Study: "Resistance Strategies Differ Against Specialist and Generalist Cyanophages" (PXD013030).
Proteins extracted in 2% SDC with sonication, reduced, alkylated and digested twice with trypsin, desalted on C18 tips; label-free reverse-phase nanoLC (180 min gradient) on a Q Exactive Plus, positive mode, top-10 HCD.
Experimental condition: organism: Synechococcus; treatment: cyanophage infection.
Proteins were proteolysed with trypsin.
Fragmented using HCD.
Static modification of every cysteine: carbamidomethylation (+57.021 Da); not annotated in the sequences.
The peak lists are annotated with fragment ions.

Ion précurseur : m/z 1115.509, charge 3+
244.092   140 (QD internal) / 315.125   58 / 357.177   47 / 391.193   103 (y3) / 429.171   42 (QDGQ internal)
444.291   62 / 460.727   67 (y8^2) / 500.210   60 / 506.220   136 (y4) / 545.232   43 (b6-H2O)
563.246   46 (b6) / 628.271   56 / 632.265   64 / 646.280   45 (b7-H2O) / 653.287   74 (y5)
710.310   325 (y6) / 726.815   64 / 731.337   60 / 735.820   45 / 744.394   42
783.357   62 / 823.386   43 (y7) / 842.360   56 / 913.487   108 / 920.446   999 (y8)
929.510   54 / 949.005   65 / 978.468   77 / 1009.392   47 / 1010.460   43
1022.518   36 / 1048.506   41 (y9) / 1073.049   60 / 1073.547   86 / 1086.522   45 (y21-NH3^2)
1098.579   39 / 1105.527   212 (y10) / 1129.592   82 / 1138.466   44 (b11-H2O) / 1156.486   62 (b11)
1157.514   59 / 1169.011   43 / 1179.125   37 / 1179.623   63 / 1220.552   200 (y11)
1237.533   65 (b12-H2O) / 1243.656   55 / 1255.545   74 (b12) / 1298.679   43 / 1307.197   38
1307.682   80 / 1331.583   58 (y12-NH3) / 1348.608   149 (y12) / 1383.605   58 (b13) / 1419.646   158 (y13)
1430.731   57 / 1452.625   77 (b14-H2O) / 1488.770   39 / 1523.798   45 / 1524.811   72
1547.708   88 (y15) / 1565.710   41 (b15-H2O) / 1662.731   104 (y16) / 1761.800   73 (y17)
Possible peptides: {"FDGTAATTEDFVQSIVDGAAQDGQPLGFDSER": "high, 99%"}
PTMs: none; Formula: C143H214N38O55; Monoisotopic mass: 3343.5117 Da; Explained intensity: 64%; Cleavages seen: 18 of 31; Residues the ladder does not order: F1-A6, T7-F11, S14-I15, G18-A19, S30-R32